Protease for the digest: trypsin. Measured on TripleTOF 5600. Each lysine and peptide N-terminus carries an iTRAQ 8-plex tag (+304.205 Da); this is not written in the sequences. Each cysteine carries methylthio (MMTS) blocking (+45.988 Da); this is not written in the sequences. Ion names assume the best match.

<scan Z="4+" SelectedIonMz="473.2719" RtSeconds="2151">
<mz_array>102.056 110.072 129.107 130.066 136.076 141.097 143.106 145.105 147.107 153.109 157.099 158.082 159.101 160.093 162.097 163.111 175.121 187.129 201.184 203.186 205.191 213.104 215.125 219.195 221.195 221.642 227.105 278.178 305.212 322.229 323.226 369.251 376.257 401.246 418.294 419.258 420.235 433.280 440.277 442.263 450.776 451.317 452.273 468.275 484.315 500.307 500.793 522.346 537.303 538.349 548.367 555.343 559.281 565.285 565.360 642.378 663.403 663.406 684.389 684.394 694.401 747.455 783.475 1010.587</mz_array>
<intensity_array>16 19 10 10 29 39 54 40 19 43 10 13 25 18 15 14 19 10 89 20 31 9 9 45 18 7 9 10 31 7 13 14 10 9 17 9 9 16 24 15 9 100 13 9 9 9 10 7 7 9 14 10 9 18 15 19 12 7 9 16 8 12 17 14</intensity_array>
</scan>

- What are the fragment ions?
  y1+ +K at 451.317, y2+ +N at 565.360, y3+ +E at 694.401, b1++ +H at 221.642, b2++ +L at 278.178, b3+ +E at 684.394, b4+ +V at 783.475, b6+ +LN at 1010.587, b7++ +V at 555.343, Imm-E at 102.056, Imm-H at 110.072, whole tag at 305.212

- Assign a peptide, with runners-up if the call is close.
  HLEVLNVSENK, probability 90%

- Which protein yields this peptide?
  Tubulin-specific chaperone E (TBCE, Q15813), residues 180 to 190.

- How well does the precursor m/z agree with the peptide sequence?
  theoretical_mz=473.2781; error=-13.0 ppm.